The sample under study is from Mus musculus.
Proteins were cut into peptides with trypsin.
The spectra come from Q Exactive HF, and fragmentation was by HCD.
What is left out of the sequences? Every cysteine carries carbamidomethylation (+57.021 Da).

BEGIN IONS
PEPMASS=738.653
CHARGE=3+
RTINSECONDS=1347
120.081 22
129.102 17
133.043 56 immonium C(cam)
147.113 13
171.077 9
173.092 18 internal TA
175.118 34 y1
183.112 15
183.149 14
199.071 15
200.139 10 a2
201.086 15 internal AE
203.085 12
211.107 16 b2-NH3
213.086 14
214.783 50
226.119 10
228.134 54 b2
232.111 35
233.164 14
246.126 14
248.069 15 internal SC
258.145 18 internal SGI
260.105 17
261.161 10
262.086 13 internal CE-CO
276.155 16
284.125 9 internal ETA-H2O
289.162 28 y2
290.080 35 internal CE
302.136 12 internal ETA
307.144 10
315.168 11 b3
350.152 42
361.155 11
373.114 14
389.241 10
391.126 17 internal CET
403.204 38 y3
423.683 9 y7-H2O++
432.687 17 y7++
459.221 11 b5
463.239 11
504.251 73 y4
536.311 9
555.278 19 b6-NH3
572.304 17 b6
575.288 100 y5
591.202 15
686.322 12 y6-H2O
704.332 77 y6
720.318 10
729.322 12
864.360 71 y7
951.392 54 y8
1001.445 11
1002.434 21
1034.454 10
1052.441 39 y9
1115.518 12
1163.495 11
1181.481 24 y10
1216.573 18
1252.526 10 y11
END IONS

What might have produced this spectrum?
1. LNSSGICETAETSCEATNNR - confident, 99%

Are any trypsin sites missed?
Count: 0.

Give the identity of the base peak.
m/z 575.288 represents y5, namely the last 5 residues (ATNNR), charge 1+.

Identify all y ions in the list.
y1, y2, y3, y4, y5, y6, y7, y8, y9, y10 and y11.